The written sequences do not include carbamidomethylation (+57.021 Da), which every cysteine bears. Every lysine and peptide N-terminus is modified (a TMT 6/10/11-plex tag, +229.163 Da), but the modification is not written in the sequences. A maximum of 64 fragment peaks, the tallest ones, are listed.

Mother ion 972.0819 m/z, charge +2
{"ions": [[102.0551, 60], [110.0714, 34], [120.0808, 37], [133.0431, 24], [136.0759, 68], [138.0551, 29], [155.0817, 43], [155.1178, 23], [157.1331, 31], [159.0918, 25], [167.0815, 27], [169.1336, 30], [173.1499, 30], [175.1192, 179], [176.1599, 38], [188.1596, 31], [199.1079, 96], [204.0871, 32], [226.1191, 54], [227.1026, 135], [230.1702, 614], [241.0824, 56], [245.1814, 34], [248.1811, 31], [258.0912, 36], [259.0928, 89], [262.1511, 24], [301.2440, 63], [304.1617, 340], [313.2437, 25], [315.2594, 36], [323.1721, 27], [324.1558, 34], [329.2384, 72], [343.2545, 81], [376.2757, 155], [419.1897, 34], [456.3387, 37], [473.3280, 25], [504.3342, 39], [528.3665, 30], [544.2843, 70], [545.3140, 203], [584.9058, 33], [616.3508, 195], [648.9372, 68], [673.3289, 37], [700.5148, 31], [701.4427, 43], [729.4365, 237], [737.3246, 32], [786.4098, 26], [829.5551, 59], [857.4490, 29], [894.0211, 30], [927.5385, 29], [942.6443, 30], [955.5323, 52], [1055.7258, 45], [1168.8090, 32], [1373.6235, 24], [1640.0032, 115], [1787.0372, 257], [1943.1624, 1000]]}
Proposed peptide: LKEILLQVEDER
Reliability: near certain, 99%
Elemental formula: C81[13C]8H153N19[15N]2O26; Calculated mass: 1942.1505 Da; Precursor error: -0.6 ppm; Intensity explained: 49%; Backbone bonds with an ion: 10 of 11; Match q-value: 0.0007; Protein: Myosin-11 (MYH11, P35749); Location: 1851-1862; Taxon: Homo sapiens; Observed mass: 1942.149 Da; Residues whose order the peaks leave open: V8-E9
Marked peaks:
1943.1624  parent
230.1702  cleaved tag
304.1617  y(2)
175.1192  y(1)
1640.0032  b(10)
343.2545  b(1)
648.9372  b(7)(2+)
102.0551  imm(E)
829.5551  b(3)
1055.7258  b(5)
315.2594  a(1)
419.1897  y(3)
584.9058  b(6)(2+)
1168.8090  b(6)
700.5148  b(2)
942.6443  b(4)

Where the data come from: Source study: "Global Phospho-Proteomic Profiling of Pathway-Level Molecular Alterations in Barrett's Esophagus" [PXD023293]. The analysed material came from Homo sapiens. Biopsies lysed in 8 M urea, homogenized, reduced/alkylated, trypsin digested, TMT-11plex labelled and pooled; offline reverse-phase fractionation (discovery cohort); TiO2 phosphopeptide enrichment; Easy nLC 1200 nanoflow LC on Q Exactive HF-X, HCD; MaxQuant search. Sample conditions: material: esophageal biopsy; multiplexed: Barrett's esophagus, paired adjacent normal and non-Barrett's control biopsies. Protease: trypsin. For these measurements the instrument was Q Exactive HF-X. Fragment peaks have been charge-reduced to 1+ wherever their charge could be determined.